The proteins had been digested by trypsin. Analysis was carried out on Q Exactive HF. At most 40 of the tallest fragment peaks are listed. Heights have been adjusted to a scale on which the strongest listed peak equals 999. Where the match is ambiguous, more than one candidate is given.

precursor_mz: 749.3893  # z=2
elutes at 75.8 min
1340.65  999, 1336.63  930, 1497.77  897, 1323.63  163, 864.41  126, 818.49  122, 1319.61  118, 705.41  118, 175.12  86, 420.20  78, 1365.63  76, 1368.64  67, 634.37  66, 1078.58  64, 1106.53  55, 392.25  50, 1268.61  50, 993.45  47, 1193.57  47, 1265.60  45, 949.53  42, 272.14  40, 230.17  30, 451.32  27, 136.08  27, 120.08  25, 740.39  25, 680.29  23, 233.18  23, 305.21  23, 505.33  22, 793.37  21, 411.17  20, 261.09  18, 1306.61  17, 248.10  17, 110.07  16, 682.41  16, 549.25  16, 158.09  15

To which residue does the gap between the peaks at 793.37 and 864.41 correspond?
The gap equals 71.04 and corresponds to alanine (A), which has a residue mass of 71.04.

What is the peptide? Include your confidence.
(tmtpro)-SIEALMEMNR
Probability: 99%

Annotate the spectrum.
y1-NH3	158.09
y1	175.12
y2-NH3	272.14
whole tag	305.21
b1	392.25
y3	420.20
b2	505.33
y4	549.25
b3	634.37
y5	680.29
b4	705.41
precursor-H2O²⁺	740.39
y6	793.37
b5	818.49
y7	864.41
b6	949.53
y8	993.45
b7	1078.58
y9	1106.53
precursor	1497.77